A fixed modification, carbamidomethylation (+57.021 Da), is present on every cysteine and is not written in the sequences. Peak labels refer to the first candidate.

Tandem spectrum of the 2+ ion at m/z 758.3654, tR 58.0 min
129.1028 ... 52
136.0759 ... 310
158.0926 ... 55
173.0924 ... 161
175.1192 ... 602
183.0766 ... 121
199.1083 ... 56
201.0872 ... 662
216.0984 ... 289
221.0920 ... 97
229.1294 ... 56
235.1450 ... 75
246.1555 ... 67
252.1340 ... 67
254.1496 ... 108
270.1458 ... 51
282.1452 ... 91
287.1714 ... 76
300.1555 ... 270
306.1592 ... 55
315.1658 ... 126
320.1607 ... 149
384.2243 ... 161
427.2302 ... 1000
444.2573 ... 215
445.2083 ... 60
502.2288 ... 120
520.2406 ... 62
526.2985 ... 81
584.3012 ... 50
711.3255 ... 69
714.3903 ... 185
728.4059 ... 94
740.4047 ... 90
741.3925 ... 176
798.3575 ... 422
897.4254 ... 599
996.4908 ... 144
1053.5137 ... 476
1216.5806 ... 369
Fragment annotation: 175.12 is y1, 306.16 is y2, 711.33 is y5, 798.36 is y6, 897.43 is y7, 996.49 is y8, 1053.51 is y9, 1216.58 is y10, 201.09 is b2, 300.16 is b3, 520.24 is b5, 158.09 is y1-NH3, 183.08 is b2-H2O, 282.15 is b3-H2O, 445.21 is b4-H2O, 502.23 is b5-H2O, 173.09 is a2, 216.10 is internal SQ, 221.09 is internal YG, 315.17 is internal VSQ, 320.16 is internal VYG, 136.08 is immonium Y
Call: EAVYGVVSQNYMR, probability 99%
PTMs: none
Elemental formula: C66H102N18O21S
Theoretical neutral mass: 1514.7188 Da
Explained intensity: 67%
Backbone bonds with an ion: 9 of 12
Protein match: 5'-Nucleotidase domain protein (Pden_2882, A1B622)
Neutral mass: 1514.716 Da

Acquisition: The sample is from Paracoccus denitrificans PD1222. The sample: strain: PD1222; material: cells; time: mid-exponential phase; extract: SDS lysate, tryptic peptides (SP3). Enzyme used for proteolysis: trypsin. Instrument = Q Exactive.